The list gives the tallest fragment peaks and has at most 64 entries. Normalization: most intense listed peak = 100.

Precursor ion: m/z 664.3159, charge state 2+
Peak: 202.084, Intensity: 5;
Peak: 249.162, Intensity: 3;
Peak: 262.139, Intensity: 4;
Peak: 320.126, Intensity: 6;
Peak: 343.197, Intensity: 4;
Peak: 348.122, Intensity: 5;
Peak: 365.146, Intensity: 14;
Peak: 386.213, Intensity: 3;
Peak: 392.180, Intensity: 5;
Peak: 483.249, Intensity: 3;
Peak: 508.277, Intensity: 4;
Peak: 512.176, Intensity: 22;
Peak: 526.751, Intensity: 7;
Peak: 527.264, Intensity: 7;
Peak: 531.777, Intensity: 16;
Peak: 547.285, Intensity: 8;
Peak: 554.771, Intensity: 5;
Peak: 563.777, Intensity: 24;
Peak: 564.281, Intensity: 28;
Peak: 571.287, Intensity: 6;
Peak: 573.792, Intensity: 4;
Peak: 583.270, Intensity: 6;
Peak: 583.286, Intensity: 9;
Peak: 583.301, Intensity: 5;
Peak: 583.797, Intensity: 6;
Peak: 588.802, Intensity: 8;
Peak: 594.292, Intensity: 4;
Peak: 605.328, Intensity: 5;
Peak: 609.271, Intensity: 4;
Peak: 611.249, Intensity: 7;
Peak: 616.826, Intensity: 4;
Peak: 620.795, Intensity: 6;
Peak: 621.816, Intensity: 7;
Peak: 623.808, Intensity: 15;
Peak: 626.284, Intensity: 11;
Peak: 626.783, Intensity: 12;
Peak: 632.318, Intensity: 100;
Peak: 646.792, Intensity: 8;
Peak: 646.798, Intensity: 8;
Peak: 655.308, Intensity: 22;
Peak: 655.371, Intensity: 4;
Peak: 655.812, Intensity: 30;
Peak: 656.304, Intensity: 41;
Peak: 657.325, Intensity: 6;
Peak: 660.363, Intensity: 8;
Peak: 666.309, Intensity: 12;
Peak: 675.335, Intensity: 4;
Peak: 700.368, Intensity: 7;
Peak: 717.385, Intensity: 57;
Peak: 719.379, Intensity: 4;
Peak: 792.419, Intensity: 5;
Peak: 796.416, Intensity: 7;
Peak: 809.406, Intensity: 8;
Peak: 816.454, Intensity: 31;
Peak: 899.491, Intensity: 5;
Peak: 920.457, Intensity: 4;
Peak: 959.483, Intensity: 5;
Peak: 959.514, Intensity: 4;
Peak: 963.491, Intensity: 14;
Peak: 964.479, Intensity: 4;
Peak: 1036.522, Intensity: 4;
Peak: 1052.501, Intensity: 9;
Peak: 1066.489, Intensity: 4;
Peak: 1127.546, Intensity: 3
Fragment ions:
202.084	b2
262.139	y2
348.122	b3-NH3
365.146	b3
512.176	b4
531.777	y9-CH4SO 2+
547.285	y4
554.771	y9-H2O 2+
563.777	y9 2+
564.281	y9 2+ isotope
588.802	y10-CH4SO 2+
611.249	b5
620.795	y10 2+
632.318	precursor-CH4SO 2+
655.308	precursor-H2O 2+
655.812	precursor-NH3 2+
660.363	y5
700.368	y6-NH3
717.385	y6
816.454	y7
899.491	y8-CH4SO
963.491	y8
1066.489	b9
Ranked matches:
1) SNYM[+15.9949]VGLREDK - 99%
Mods: oxidation on M4 | Backbone bonds with an ion: 8 of 10 | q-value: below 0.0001 | Protein match: ATP-dependent 6-phosphofructokinase (pfkA, A0A1G5HEW4) | Location: 289-299

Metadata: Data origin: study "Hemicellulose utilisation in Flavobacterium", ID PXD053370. Sample species: Flavobacterium sp. F52. The digest was prepared with trypsin. Spectra from Orbitrap Fusion.